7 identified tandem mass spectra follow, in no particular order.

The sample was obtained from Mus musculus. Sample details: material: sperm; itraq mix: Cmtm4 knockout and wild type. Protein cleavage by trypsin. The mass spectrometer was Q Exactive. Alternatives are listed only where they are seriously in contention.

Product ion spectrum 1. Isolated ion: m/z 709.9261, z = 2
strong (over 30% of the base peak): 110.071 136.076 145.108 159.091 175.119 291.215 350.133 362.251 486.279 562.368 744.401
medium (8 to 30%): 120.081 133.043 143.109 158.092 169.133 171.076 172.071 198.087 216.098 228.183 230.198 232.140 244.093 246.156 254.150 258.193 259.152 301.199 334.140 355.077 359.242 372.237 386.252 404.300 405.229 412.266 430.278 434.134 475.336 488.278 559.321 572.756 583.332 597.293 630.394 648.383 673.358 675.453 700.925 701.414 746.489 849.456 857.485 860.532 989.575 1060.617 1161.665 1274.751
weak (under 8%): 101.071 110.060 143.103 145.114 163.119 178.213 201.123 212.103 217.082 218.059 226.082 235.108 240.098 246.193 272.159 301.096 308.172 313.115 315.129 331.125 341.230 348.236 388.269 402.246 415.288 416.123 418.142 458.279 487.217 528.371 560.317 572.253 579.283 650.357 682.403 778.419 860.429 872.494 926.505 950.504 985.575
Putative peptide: [iTRAQ4plex]-LTAENALSLAK[iTRAQ4plex]
How sure: 99%
Other candidates: nothing close
Annotation:
* 291.215 = y1
* 145.108 = intact tag
* 362.251 = y2
* 562.368 = y4
* 744.401 = b6
* 559.321 = b4
* 673.358 = b5
* 258.193 = b1
* 675.453 = y5
* 475.336 = y3
* 430.278 = b3
* 1161.665 = y10
* 746.489 = y6
* 989.575 = y8
* 860.532 = y7
* 359.242 = b2
* 230.198 = a1
* 701.414 = p-NH3(2+)
* 1060.617 = y9
* 857.485 = b7
* 254.150 = int(ALS-H2O)
* 244.093 = int(EN)
* 700.925 = p-H2O(2+)
* 412.266 = b3-H2O
* 216.098 = int(EN-CO)
* 926.505 = b8-H2O
* 341.230 = b2-H2O
* 315.129 = int(AEN)
* 272.159 = int(ALS)
* 201.123 = int(LS)
* 226.082 = int(EN-H2O)

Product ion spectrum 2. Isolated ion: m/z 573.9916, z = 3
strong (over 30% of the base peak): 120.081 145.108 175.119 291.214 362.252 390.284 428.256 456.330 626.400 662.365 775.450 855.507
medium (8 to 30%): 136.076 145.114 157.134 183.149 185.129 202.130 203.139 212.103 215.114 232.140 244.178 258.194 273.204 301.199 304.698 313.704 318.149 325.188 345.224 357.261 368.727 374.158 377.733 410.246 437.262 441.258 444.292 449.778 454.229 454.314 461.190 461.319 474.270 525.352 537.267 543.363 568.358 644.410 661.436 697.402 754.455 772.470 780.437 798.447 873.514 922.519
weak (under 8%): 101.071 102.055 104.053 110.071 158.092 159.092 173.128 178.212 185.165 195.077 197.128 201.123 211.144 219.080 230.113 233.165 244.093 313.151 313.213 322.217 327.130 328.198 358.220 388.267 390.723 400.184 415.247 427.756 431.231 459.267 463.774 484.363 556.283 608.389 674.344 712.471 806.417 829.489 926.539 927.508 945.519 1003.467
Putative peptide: [iTRAQ4plex]-VPINETFISMVIGR
How sure: 99%
Other candidates: nothing close
Annotation:
* 662.365 = y6
* 120.081 = imm. F
* 775.450 = y7
* 145.108 = intact tag
* 175.119 = y1
* 780.437 = b6-H2O
* 444.292 = y4
* 568.358 = b4
* 697.402 = b5
* 922.519 = y8
* 454.314 = b3
* 232.140 = y2
* 798.447 = b6
* 345.224 = y3
* 318.149 = int(SMV)
* 244.178 = b1
* 454.229 = int(PINE)
* 325.188 = int(PIN)
* 215.114 = y2-NH3
* 158.092 = y1-NH3
* 927.508 = b7-H2O
* 104.053 = imm. M
* 328.198 = y3-NH3
* 102.055 = imm. E
* 945.519 = b7
* 431.231 = int(ISMV)

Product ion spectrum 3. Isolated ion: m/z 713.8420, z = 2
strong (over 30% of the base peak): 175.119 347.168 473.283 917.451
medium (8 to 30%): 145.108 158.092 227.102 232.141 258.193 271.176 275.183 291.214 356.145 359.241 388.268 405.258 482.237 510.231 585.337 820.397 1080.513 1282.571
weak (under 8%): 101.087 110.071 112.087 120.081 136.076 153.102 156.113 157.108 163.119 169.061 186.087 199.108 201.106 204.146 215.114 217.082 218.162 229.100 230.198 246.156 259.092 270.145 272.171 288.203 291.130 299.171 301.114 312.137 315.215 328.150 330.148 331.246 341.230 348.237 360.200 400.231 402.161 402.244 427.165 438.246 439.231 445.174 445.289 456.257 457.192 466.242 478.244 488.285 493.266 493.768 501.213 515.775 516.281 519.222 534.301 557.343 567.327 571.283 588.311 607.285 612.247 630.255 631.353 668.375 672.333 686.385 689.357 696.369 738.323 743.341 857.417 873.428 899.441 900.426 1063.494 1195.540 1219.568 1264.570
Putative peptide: [iTRAQ4plex]-SDYPMTDGQLR
How sure: 99%
Other candidates: nothing close
Annotation:
* 347.168 = b2
* 473.283 = y4
* 917.451 = y8
* 175.119 = y1
* 1080.513 = y9
* 482.237 = a3
* 145.108 = intact tag
* 510.231 = b3
* 232.141 = b1
* 271.176 = y2-NH3
* 820.397 = y7
* 158.092 = y1-NH3
* 204.146 = a1
* 445.174 = int(PMTD)
* 689.357 = y6
* 630.255 = int(PMTDGQ)
* 136.076 = imm. Y
* 900.426 = y8-NH3
* 229.100 = int(PM)
* 186.087 = int(GQ)
* 288.203 = y2
* 1195.540 = y10
* 201.106 = int(PM-CO)
* 738.323 = b5
* 588.311 = y5
* 456.257 = y4-NH3
* 402.161 = int(TDGQ)
* 1063.494 = y9-NH3
* 607.285 = b4
* 301.114 = int(DGQ)
* 299.171 = int(GQL)
* 112.087 = imm. R-NH3
* 330.148 = int(PMT)
* 217.082 = int(TD)
* 312.137 = int(PMT-H2O)
* 157.108 = y1-H2O
* 899.441 = y8-H2O
* 672.333 = y6-NH3
* 571.283 = y5-NH3

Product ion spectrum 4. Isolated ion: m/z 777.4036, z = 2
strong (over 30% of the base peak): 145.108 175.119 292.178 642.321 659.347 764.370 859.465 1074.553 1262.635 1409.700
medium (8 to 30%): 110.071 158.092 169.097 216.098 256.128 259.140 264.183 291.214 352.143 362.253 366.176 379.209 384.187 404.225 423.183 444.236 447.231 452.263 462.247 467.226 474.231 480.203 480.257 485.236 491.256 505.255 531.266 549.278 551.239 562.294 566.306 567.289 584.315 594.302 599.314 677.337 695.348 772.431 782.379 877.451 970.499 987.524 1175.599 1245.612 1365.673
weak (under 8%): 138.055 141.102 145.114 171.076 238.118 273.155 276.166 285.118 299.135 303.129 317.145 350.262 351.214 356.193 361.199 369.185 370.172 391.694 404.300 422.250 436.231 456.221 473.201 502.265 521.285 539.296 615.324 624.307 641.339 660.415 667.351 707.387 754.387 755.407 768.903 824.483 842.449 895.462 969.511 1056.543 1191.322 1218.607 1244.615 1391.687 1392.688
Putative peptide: [iTRAQ4plex]-FSTSQSLPASQTR
How sure: 99%
Other candidates: nothing close
Annotation:
* 659.347 = y6
* 145.108 = intact tag
* 1262.635 = y12
* 292.178 = b1
* 642.321 = y6-NH3
* 175.119 = y1
* 859.465 = y8
* 1074.553 = y10
* 764.370 = b6-H2O
* 1175.599 = y11
* 264.183 = a1
* 772.431 = y7
* 987.524 = y9
* 782.379 = b6
* 216.098 = int(SQ)
* 549.278 = b4-H2O
* 462.247 = b3-H2O
* 259.140 = y2-NH3
* 480.257 = b3
* 384.187 = int(PASQ)
* 169.097 = int(PA)
* 970.499 = y9-NH3
* 695.348 = b5
* 379.209 = b2
* 677.337 = b5-H2O
* 474.231 = y4-NH3
* 485.236 = int(PASQT)
* 158.092 = y1-NH3
* 491.256 = y4
* 567.289 = b4
* 404.225 = y3
* 256.128 = int(PAS)
* 877.451 = b7-H2O
* 562.294 = y5
* 1245.612 = y12-NH3
* 452.263 = a3
* 141.102 = int(PA-CO)
* 276.166 = y2
* 755.407 = y7-NH3
* 754.387 = a6
* 539.296 = a4
* 361.199 = b2-H2O
* 299.135 = int(TSQ-H2O)
* 667.351 = a5
* 317.145 = int(TSQ)
* 1244.615 = y12-H2O
* 895.462 = b7
* 303.129 = int(SQS)
* 238.118 = int(PAS-H2O)
* 641.339 = y6-H2O
* 1056.543 = y10-H2O
* 285.118 = int(SQS-H2O)
* 969.511 = y9-H2O
* 351.214 = a2

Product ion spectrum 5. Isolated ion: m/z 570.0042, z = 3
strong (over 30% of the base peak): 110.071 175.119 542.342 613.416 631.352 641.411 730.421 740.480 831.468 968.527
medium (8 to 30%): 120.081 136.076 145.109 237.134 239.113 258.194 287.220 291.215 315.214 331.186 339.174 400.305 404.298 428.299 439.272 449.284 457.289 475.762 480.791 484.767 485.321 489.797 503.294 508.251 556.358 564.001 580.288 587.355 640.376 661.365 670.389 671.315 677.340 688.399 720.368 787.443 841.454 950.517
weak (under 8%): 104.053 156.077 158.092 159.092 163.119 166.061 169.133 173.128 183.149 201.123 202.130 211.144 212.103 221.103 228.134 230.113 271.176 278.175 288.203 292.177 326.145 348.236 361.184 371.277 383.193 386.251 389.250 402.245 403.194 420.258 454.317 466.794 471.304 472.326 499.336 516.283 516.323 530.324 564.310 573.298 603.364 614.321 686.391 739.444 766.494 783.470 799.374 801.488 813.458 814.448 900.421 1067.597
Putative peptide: [iTRAQ4plex]-GLLGGVVHTVQNTLR
How sure: 99%
Other candidates: nothing close
Annotation:
* 542.342 = b5
* 831.468 = y7
* 110.071 = imm. H
* 641.411 = b6
* 730.421 = y6
* 740.480 = b7
* 175.119 = y1
* 968.527 = y8
* 613.416 = a6
* 631.352 = y5
* 475.762 = y8-H2O(2+)
* 428.299 = b3
* 315.214 = b2
* 564.001 = p-H2O(3+)
* 145.109 = intact tag
* 480.791 = b9-H2O(2+)
* 485.321 = b4
* 688.399 = y13-H2O(2+)
* 950.517 = y8-H2O
* 484.767 = y8(2+)
* 239.113 = int(HT)
* 439.272 = b8(2+)
* 287.220 = a2
* 400.305 = a3
* 503.294 = y4
* 489.797 = b9(2+)
* 237.134 = int(VH)
* 614.321 = y5-NH3
* 813.458 = y7-H2O
* 1067.597 = y9
* 158.092 = y1-NH3
* 173.128 = int(TV-CO)
* 202.130 = b1
* 814.448 = y7-NH3
* 201.123 = int(TV)
* 228.134 = int(VQ)
* 288.203 = y2
* 271.176 = y2-NH3
* 389.250 = y3
* 603.364 = b11(2+)
* 221.103 = int(HT-H2O)
* 530.324 = b10-H2O(2+)

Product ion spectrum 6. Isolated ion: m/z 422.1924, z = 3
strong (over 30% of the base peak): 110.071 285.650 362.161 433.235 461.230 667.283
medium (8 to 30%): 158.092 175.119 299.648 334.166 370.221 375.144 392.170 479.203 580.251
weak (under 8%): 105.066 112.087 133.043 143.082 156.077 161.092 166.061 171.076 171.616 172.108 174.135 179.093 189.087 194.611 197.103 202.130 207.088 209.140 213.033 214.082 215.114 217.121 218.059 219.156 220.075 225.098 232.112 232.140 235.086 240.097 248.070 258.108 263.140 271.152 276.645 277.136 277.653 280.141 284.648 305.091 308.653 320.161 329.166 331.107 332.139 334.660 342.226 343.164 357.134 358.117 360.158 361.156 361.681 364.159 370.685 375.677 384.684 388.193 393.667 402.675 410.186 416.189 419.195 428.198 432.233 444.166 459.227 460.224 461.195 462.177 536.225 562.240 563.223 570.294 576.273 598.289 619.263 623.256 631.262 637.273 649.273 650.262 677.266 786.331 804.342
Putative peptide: [iTRAQ4plex]-GC[Carbamidomethyl]VHSTSC[Carbamidomethyl]GR
How sure: 99%
Other candidates: nothing close
Annotation:
* 110.071 = imm. H
* 362.161 = b2
* 667.283 = y6
* 461.230 = b3
* 433.235 = a3
* 580.251 = y5
* 479.203 = y4
* 334.166 = a2
* 299.648 = b4(2+)
* 175.119 = y1
* 375.144 = y3-NH3
* 158.092 = y1-NH3
* 392.170 = y3
* 133.043 = imm. C(cam)
* 343.164 = b5(2+)
* 248.070 = int(SC[Carbamidomethyl])
* 649.273 = y6-H2O
* 218.059 = int(C[Carbamidomethyl]G)
* 232.140 = y2
* 202.130 = b1
* 416.189 = p-H2O(3+)
* 215.114 = y2-NH3
* 462.177 = y4-NH3
* 562.240 = y5-H2O
* 804.342 = y7
* 570.294 = a4
* 225.098 = int(HS)
* 393.667 = y7-H2O(2+)
* 650.262 = y6-NH3
* 171.076 = int(ST-H2O)
* 112.087 = imm. R-NH3
* 786.331 = y7-H2O
* 189.087 = int(ST)
* 161.092 = int(ST-CO)
* 384.684 = b6-H2O(2+)
* 598.289 = b4
* 428.198 = b7-H2O(2+)
* 174.135 = a1
* 461.195 = y4-H2O
* 563.223 = y5-NH3
* 305.091 = int(SC[Carbamidomethyl]G)
* 207.088 = int(HS-H2O)
* 220.075 = int(SC[Carbamidomethyl]-CO)
* 402.675 = y7(2+)
* 197.103 = int(HS-CO)

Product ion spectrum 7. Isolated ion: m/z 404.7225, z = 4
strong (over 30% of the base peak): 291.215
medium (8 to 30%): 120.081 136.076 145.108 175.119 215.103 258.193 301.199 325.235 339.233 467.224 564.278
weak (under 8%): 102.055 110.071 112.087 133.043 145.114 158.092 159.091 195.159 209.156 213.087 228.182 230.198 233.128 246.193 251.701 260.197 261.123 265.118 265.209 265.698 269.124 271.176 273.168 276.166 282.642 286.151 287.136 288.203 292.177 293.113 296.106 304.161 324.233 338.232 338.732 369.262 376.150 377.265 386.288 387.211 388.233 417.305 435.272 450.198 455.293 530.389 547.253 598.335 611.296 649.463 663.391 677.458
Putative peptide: [iTRAQ4plex]-K[iTRAQ4plex]LFPYDPYER
How sure: 99%
Other candidates: nothing close
Annotation:
* 145.108 = intact tag
* 339.233 = b3(2+)
* 175.119 = y1
* 136.076 = imm. Y
* 564.278 = y4
* 467.224 = y3
* 120.081 = imm. F
* 265.698 = b2(2+)
* 304.161 = y2
* 209.156 = b1(2+)
* 158.092 = y1-NH3
* 282.642 = y4(2+)
* 677.458 = b3
* 649.463 = a3
* 530.389 = b2
* 417.305 = b1
* 376.150 = int(PYD)
* 547.253 = y4-NH3
* 287.136 = y2-NH3
* 102.055 = imm. E
* 286.151 = y2-H2O
* 112.087 = imm. R-NH3
* 450.198 = y3-NH3